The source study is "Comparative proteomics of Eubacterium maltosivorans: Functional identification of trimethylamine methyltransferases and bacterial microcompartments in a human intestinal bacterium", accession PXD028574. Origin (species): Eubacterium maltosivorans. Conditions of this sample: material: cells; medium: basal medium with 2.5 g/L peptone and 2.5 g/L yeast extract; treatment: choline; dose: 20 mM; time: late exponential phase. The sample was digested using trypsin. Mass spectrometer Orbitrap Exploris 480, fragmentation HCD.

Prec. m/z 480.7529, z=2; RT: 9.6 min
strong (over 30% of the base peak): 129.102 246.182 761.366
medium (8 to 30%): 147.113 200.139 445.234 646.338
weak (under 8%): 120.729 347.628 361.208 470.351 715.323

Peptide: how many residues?
9 residues.

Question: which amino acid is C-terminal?
Lysine, i.e. K.

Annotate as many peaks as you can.
* 147.113 = y(1) +K
* 246.182 = y(2) +V
* 361.208 = y(3) +D
* 646.338 = y(6) +VAD
* 761.366 = y(7) +D
* 445.234 = y(8)^2+ +K
* 200.139 = b(2) +AK
* 715.323 = b(7)
* 129.102 = y(1)-18

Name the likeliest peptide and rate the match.
AKDVADDVK
Confidence: 99%

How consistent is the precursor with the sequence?
Theoretical m/z 480.7535; mass error -1.2 ppm.

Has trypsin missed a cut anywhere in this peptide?
The peptide has 1, after K2.